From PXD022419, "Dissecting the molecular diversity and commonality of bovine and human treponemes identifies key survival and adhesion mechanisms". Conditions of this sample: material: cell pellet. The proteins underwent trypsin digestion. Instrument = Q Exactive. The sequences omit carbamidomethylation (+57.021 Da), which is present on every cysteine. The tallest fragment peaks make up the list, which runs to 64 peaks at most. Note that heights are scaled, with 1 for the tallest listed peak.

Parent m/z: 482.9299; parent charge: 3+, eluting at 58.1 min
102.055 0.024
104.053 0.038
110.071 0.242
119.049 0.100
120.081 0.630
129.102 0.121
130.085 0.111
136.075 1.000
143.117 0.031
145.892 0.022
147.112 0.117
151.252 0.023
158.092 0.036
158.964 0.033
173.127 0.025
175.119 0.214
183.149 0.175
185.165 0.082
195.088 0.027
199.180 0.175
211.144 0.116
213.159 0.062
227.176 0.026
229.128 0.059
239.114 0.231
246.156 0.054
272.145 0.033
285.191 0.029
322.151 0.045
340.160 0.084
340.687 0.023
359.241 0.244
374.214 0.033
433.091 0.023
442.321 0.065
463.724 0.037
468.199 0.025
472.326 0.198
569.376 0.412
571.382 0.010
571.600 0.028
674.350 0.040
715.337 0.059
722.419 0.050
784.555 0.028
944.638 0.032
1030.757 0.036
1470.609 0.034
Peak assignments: y1+ 175.12, y2+ 246.16, y3+ 359.24, y4+ 472.33, y5+ 569.38, y5++ 285.19, b2+ 239.11, b3+ 340.16, b6+ 715.34, y1-NH3+ 158.09, y2-NH3+ 229.13, b3-H2O+ 322.15, PI-CO internal 183.15, II-CO internal 199.18, PI internal 211.14, II internal 227.18, immonium H 110.07, immonium F 120.08, immonium Y 136.08
Interpretation: THTLFDYPIIAR
Est. probability: 99%
Not ruled out: none close
PTMs: none; Formula: C68H103N17O18; Calculated mass: 1445.7667 Da; Error: +0.8 ppm; Intensity explained: 75%; Backbone bonds with an ion: 8 of 11; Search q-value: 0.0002; Protein: Aldehyde oxidase/xanthine dehydrogenase a/b hammerhead domain-containing protein (HMPREF9195_01688, A0AA87NQ87); Position in protein: 112-123